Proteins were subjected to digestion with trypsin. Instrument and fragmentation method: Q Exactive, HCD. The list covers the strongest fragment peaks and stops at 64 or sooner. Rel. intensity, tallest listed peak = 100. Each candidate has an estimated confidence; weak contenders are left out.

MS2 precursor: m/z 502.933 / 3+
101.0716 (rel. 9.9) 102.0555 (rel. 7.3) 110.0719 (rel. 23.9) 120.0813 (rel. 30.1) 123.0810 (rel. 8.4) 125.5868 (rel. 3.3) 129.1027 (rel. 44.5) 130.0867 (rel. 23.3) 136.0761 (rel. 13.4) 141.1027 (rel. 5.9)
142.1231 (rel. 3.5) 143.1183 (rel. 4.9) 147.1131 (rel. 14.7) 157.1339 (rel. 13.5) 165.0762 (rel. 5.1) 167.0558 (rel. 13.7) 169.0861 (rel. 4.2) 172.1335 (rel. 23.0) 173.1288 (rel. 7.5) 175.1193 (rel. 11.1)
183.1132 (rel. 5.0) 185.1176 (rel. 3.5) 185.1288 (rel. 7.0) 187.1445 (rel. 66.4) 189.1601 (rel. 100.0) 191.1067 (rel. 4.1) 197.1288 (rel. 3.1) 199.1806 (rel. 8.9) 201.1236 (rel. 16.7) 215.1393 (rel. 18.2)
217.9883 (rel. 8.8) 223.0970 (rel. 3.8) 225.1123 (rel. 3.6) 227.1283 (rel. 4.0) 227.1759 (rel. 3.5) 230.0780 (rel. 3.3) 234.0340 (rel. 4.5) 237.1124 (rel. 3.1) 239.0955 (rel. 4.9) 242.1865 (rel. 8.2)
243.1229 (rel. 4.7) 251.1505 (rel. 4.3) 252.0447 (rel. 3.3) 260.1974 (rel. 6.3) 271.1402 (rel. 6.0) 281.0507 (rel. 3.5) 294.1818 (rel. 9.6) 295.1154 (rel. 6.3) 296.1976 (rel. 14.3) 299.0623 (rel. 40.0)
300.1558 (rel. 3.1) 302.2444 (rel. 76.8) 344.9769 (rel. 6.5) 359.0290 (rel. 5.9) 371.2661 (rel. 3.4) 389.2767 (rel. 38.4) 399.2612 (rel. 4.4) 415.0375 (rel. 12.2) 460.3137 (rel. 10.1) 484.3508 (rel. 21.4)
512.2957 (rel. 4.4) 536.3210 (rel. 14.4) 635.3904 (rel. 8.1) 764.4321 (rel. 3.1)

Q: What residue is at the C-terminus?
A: The residue is lysine (K).

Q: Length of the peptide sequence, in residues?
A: The peptide has 12 residues.

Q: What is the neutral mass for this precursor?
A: Applying (m/z − 1.00728) × 3 yields 1505.777 Da.

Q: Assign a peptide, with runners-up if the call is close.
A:
* TILADNDEVK(gg)FK: very strong, 99%

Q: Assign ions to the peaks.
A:
y1 +K 147.1131
y2 +F 294.1818
y3 +K(gg) 536.3210
y4 +V 635.3904
y5 +E 764.4321
b2 +TI 215.1393
b4 +LA 399.2612
y1-H2O 129.1027
y1-NH3 130.0867
b2-H2O 197.1288
a2 187.1445
a4 371.2661
int LAD 300.1558
E immonium 102.0555
F immonium 120.0813

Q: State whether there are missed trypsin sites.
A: The peptide contains none.

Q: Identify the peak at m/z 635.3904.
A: m/z 635.3904 corresponds to y4, i.e. the last 4 residues (VKFK), charge 1+.